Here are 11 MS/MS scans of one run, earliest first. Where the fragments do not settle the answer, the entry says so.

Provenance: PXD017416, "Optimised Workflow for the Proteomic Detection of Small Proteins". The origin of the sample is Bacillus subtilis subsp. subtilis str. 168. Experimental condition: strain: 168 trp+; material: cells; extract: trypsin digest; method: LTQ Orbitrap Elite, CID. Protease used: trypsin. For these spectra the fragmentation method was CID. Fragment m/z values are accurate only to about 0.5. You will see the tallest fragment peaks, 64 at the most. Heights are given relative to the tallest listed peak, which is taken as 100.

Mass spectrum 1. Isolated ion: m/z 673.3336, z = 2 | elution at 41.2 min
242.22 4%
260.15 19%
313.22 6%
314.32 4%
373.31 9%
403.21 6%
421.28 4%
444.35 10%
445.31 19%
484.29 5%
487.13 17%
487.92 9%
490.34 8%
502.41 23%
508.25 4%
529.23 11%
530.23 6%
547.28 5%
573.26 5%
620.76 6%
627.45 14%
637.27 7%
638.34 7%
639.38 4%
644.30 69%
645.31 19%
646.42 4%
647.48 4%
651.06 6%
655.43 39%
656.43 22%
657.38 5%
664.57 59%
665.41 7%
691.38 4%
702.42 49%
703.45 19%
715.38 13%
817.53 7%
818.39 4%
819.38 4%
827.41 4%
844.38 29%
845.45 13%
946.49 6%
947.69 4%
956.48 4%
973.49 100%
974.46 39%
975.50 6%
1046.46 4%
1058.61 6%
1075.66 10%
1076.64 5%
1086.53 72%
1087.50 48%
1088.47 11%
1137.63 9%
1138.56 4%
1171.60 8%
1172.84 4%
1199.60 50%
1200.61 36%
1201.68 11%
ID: [Carbamidomethyl]-GREEDAEEIIK [about even, 40%]
Explained peaks: 242.22 (y_2-H2O); 260.15 (y_2); 373.31 (y_3); 484.29 (y_4-H2O); 502.41 (y_4); 529.23 (b_4); 644.30 (b_5); 645.31 (b_5 M+1); 664.57 (p-H2O++); 702.42 (y_6); 703.45 (y_6 M+1); 715.38 (b_6); 817.53 (y_7); 818.39 (y_7 M+1); 827.41 (b_7-NH3); 844.38 (b_7); 845.45 (b_7 M+1); 946.49 (y_8); 956.48 (b_8-NH3); 973.49 (b_8); 974.46 (b_8 M+1); 1075.66 (y_9); 1076.64 (y_9 M+1); 1086.53 (b_9); 1087.50 (b_9 M+1); 1171.60 (a_10); 1199.60 (b_10); 1200.61 (b_10 M+1)

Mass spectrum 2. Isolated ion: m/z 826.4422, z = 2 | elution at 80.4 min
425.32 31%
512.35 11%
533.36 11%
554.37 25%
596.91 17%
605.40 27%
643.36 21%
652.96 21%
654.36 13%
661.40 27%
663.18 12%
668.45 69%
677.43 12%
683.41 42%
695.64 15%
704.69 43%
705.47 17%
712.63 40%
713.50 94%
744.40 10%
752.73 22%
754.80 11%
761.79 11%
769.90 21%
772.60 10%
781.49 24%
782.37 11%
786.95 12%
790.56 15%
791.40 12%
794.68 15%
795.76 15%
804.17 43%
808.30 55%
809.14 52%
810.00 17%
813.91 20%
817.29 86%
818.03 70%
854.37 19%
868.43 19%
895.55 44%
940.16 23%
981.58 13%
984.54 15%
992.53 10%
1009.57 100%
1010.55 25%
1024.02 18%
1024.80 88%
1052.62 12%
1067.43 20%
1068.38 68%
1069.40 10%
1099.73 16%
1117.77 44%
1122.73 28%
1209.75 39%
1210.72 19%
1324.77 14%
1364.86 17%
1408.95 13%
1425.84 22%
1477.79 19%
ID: ILTDSINNLNEHLR [almost certain, 99%]
Modifications: none; Species: Bacillus subtilis; Specificity: one end was not made by the enzyme
Explained peaks: 425.32 (y_3); 512.35 (b_5-H2O); 554.37 (y_4); 605.40 (y_10++); 643.36 (b_6); 663.18 (y_11++); 668.45 (y_5); 713.50 (y_12++); 769.90 (y_13++); 781.49 (y_6); 782.37 (y_6 M+1); 817.29 (p-H2O++); 895.55 (y_7); 984.54 (b_9); 992.53 (y_8-NH3); 1009.57 (y_8); 1010.55 (y_8 M+1); 1122.73 (y_9); 1209.75 (y_10); 1210.72 (y_10 M+1); 1324.77 (y_11); 1364.86 (b_12); 1425.84 (y_12); 1477.79 (b_13)

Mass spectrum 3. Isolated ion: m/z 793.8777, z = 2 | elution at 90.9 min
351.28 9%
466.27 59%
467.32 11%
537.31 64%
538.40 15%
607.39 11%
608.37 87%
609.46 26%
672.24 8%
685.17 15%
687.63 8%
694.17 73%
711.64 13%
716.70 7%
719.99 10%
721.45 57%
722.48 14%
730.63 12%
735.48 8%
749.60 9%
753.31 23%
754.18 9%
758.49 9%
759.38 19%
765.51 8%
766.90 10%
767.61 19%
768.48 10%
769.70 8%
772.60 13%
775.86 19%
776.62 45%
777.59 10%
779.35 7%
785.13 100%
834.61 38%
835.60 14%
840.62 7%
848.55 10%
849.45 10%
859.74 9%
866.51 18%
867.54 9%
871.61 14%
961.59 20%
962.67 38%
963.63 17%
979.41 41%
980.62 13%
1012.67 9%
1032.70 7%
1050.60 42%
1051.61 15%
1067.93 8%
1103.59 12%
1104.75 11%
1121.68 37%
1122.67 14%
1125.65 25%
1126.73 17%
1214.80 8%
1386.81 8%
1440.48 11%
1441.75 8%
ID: AETC[Carbamidomethyl]YQLLAAN[Deamidated]GFK [highly likely, 95%]
Modifications: carbamidomethylation on C4 and deamidation on N11; Species: Bacillus subtilis
Explained peaks: 351.28 (y_3); 466.27 (y_4); 467.32 (y_4 M+1); 537.31 (y_5); 538.40 (y_5 M+1); 608.37 (y_6); 609.46 (y_6 M+1); 694.17 (y_12++); 721.45 (y_7); 722.48 (y_7 M+1); 735.48 (b_6-H2O); 749.60 (y_13-H2O++); 753.31 (b_6); 754.18 (b_6 M+1); 758.49 (y_13++); 785.13 (p-H2O++); 834.61 (y_8); 835.60 (y_8 M+1); 849.45 (b_7-NH3); 866.51 (b_7); 867.54 (b_7 M+1); 961.59 (b_8-H2O); 962.67 (y_9); 963.63 (y_9 M+1); 979.41 (b_8); 1032.70 (b_9-H2O); 1050.60 (b_9); 1051.61 (b_9 M+1); 1103.59 (b_10-H2O); 1121.68 (b_10); 1122.67 (b_10 M+1); 1125.65 (y_10); 1126.73 (y_10 M+1); 1386.81 (y_12)

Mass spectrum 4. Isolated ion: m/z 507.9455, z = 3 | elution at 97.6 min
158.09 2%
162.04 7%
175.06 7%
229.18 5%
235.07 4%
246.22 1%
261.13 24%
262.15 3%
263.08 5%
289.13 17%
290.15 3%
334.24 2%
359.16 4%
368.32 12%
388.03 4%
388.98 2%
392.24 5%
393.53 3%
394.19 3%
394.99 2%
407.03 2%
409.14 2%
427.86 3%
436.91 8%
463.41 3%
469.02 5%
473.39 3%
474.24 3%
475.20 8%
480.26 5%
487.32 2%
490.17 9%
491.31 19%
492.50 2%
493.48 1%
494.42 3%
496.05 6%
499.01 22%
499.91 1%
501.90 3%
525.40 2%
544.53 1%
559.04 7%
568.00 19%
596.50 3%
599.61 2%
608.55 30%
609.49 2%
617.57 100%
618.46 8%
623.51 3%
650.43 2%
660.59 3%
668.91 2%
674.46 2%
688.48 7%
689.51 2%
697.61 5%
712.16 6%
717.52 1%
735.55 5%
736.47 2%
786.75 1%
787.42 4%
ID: [Delta:H(2)C(2)]-VYVFDHPLIQHK [more likely than not, 70%]
Explained peaks: 261.13 (a_2); 289.13 (b_2); 368.32 (y_6++); 436.91 (y_7++); 490.17 (b_8-H2O++); 494.42 (y_8++); 499.01 (b_8++); 568.00 (y_9++); 608.55 (y_10-H2O++); 617.57 (y_10++); 650.43 (b_5); 688.48 (b_11++); 735.55 (y_6); 736.47 (y_6 M+1); 787.42 (b_6)

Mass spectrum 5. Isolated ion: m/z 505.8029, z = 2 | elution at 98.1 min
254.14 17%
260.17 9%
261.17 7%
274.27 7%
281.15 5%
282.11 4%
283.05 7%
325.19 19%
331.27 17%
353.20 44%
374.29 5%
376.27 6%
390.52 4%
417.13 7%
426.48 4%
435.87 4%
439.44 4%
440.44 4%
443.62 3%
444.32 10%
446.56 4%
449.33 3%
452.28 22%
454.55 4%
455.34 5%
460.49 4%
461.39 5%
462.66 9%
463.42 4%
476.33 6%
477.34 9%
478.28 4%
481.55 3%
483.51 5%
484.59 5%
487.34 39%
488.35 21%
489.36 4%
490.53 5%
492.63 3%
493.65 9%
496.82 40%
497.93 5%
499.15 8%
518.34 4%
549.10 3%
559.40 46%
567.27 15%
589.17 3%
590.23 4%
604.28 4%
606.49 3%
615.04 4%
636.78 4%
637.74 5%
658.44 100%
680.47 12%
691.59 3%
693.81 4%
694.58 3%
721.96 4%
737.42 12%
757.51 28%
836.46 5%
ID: [Delta:H(2)C(2)]-GGLVVDIGVR [highly likely, 90%]
Modifications: an acetaldehyde adduct on the N-terminus; Species: Bacillus subtilis
Explained peaks: 254.14 (b_3); 274.27 (y_2); 325.19 (a_4); 331.27 (y_3); 353.20 (b_4); 444.32 (y_4); 452.28 (b_5); 496.82 (p-H2O++); 559.40 (y_5); 567.27 (b_6); 658.44 (y_6); 680.47 (b_7); 737.42 (b_8); 757.51 (y_7); 836.46 (b_9)

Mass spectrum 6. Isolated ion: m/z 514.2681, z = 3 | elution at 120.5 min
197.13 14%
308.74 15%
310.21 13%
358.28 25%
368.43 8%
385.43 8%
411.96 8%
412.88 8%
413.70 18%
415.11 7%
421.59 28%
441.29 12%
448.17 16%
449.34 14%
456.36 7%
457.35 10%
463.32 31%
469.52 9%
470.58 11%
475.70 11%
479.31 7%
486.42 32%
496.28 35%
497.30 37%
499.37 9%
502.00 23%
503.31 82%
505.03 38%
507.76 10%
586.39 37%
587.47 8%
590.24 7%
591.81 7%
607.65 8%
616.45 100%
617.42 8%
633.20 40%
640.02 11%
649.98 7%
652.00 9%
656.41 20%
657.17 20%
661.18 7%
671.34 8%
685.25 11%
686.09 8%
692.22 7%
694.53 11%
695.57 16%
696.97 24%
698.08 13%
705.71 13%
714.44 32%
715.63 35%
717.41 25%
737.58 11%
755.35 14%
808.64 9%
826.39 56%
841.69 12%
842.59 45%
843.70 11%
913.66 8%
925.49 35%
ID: VYDETFAVLDQLK [highly likely, 90%]
Modifications: none; Species: Bacillus subtilis; Specificity: one end was not made by the enzyme
Explained peaks: 308.74 (y_5++); 358.28 (y_6++); 413.70 (b_7++); 463.32 (b_8++); 479.31 (a_4); 503.31 (y_4); 590.24 (b_5-H2O); 616.45 (y_5); 617.42 (y_5 M+1); 640.02 (y_11++); 715.63 (y_6); 755.35 (b_6); 826.39 (b_7); 925.49 (b_8)

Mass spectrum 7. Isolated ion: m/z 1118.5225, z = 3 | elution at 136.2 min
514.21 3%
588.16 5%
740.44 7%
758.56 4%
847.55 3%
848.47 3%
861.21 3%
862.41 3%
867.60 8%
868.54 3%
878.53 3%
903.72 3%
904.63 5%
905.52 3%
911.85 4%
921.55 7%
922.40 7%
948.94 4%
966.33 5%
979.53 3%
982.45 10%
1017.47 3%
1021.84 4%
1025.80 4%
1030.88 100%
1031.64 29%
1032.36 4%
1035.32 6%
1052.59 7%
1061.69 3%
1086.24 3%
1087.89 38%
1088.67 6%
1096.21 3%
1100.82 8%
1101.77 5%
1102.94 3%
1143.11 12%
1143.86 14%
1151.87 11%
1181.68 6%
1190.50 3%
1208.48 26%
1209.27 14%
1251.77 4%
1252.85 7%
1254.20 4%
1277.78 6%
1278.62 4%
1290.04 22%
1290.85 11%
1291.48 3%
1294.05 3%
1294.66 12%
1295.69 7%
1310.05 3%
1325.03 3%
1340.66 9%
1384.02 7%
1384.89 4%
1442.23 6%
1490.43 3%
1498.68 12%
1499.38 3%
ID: [Carbamidomethyl]-WDNDSTYIQNPPFFEEMSVEPGKVEPLK [less likely, 35%]
Explained peaks: 588.16 (b_4); 867.60 (y_8); 868.54 (y_8 M+1); 922.40 (b_7-NH3); 982.45 (y_17++); 1030.88 (y_18++); 1052.59 (b_8); 1087.89 (y_19++); 1151.87 (y_20++); 1208.48 (y_21++); 1290.04 (y_22++); 1294.66 (b_10); 1295.69 (b_10 M+1); 1340.66 (y_23++); 1384.02 (y_24++); 1498.68 (y_26++); 1499.38 (b_25++)

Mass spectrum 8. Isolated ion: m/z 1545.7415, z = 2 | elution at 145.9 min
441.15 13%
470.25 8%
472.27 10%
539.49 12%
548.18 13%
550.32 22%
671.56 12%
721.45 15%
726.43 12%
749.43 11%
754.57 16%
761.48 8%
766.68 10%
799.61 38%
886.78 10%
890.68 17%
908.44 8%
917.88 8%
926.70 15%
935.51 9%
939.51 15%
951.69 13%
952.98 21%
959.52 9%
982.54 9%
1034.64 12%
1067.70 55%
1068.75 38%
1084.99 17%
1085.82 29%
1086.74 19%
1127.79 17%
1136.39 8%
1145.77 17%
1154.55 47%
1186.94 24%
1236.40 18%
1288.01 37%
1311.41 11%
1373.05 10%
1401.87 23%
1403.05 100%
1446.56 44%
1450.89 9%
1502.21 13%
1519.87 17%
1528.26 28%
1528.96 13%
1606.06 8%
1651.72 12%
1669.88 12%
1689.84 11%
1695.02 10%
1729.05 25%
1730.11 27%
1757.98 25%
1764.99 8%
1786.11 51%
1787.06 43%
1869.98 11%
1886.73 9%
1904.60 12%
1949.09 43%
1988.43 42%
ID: QASPSLSLWN[Deamidated]GYGPTENTTFSTSFLIDR [about even, 55%]
Explained peaks: 671.56 (b_7); 766.68 (b_8-H2O); 1067.70 (b_10-H2O); 1068.75 (b_10-H2O M+1); 1085.82 (y_9 or b_10); 1186.94 (y_10); 1288.01 (y_11); 1401.87 (y_12); 1403.05 (y_25++); 1446.56 (y_26++); 1689.84 (b_16); 1729.05 (y_15); 1730.11 (y_15 M+1); 1786.11 (y_16); 1787.06 (y_16 M+1); 1949.09 (y_17)

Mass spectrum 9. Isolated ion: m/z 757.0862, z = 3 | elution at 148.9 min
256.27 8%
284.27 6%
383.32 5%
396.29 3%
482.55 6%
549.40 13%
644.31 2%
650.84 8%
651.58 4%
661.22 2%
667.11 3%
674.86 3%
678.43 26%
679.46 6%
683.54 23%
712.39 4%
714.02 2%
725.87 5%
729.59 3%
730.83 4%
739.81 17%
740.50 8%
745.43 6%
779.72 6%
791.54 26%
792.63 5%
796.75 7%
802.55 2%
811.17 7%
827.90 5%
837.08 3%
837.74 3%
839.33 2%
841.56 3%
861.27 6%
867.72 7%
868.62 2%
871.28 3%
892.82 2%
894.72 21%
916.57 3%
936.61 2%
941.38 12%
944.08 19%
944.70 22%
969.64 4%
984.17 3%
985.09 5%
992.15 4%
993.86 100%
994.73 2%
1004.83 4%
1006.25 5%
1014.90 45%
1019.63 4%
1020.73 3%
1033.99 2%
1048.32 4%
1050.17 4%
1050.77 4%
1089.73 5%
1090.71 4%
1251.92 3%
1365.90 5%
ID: [Carbamidomethyl]-ILVVDDEKPIADILEFNLR [highly likely, 85%]
Modifications: carbamidomethylation on the N-terminus; Species: Bacillus subtilis
Explained peaks: 256.27 (a_2); 284.27 (b_2); 383.32 (b_3); 396.29 (y_6++); 482.55 (b_4); 549.40 (y_4); 650.84 (y_11++); 678.43 (y_5); 679.46 (y_5 M+1); 683.54 (b_12++); 712.39 (b_6); 739.81 (b_13++); 779.72 (y_13++); 791.54 (y_6); 792.63 (y_6 M+1); 796.75 (b_14++); 837.08 (y_14++); 841.56 (b_7); 861.27 (b_15++); 894.72 (y_15++); 944.08 (y_16++); 969.64 (b_8); 993.86 (y_17++); 1019.63 (y_8); 1020.73 (y_8 M+1); 1048.32 (b_18++); 1050.17 (y_18++); 1365.90 (b_12)

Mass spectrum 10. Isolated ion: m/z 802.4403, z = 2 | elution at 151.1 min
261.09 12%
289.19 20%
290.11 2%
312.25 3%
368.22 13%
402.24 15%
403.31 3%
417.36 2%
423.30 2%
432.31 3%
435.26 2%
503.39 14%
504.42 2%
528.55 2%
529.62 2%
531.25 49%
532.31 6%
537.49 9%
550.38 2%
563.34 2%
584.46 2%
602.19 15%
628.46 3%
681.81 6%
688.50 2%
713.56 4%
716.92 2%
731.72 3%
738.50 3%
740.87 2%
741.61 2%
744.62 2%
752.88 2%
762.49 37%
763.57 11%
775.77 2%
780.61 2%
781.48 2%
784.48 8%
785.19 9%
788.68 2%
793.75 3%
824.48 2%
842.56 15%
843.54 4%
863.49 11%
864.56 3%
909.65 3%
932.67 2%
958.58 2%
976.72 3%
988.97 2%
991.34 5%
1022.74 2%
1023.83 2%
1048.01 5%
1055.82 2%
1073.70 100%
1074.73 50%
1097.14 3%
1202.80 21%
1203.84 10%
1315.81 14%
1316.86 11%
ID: [Delta:H(2)C(2)]-VYIEPLTPEFLTR [highly likely, 85%]
Modifications: an acetaldehyde adduct on the N-terminus; Species: Bacillus subtilis
Explained peaks: 261.09 (a_2); 289.19 (b_2); 402.24 (b_3); 403.31 (b_3 M+1); 423.30 (y_7-H2O++); 432.31 (y_7++); 503.39 (a_4); 531.25 (b_4); 532.31 (b_4 M+1); 537.49 (y_9++); 602.19 (y_10++); 628.46 (b_5); 713.56 (a_6); 741.61 (b_6); 762.49 (y_6); 763.57 (y_6 M+1); 842.56 (b_7); 843.54 (b_7 M+1); 863.49 (y_7); 864.56 (y_7 M+1); 958.58 (y_8-H2O); 976.72 (y_8); 1073.70 (y_9); 1074.73 (y_9 M+1); 1202.80 (y_10); 1203.84 (y_10 M+1); 1315.81 (y_11); 1316.86 (y_11 M+1)

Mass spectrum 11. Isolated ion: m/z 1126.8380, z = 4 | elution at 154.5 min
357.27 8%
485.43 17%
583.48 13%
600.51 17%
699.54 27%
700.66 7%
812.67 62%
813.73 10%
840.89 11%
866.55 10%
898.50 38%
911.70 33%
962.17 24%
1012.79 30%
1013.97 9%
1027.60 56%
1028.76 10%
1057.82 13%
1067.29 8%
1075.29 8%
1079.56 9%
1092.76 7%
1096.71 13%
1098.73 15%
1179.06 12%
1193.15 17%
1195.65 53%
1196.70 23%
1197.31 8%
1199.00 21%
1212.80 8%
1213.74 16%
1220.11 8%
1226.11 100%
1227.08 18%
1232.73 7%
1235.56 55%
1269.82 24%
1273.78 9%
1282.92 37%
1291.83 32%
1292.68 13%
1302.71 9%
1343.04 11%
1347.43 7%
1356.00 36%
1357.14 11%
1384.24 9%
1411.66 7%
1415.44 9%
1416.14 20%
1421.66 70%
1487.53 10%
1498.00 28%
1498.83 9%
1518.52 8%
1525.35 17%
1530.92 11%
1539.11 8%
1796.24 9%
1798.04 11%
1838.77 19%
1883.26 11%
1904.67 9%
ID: not identified